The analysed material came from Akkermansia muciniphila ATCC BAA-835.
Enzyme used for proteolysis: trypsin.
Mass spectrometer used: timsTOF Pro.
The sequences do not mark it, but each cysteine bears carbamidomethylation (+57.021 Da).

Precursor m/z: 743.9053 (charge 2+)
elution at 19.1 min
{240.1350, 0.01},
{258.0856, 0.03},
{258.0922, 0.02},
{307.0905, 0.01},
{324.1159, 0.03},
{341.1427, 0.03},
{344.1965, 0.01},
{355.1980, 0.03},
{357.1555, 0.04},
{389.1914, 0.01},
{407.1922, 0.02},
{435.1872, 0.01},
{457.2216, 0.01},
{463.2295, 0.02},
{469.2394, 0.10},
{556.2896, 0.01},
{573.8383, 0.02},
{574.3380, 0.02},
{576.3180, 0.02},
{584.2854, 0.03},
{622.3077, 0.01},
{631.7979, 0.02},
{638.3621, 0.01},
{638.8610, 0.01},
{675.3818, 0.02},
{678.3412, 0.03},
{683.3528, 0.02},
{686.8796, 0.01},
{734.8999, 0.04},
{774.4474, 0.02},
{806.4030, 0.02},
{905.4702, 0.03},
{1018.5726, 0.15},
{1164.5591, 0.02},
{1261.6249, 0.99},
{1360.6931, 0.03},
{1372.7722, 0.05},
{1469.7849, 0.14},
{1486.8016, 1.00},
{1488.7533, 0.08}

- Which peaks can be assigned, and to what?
  b3-NH3	324.1159
b3	341.1427
y5	463.2295
b4	469.2394
y11(2+)	573.8383
y11(2+) M+1	574.3380
y6	576.3180
y12(2+)	638.3621
y12(2+) M+1	638.8610
y7	675.3818
y13(2+)	686.8796
precursor-H2O(2+)	734.8999
y8	774.4474
y10	1018.5726
y13	1372.7722
precursor	1486.8016

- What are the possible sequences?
  1. NPEKPFVVIMGGAK, 99%

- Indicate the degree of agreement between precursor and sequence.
  Against the calculated m/z of 743.9080, the error is -3.6 ppm.

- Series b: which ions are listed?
  b3 and b4.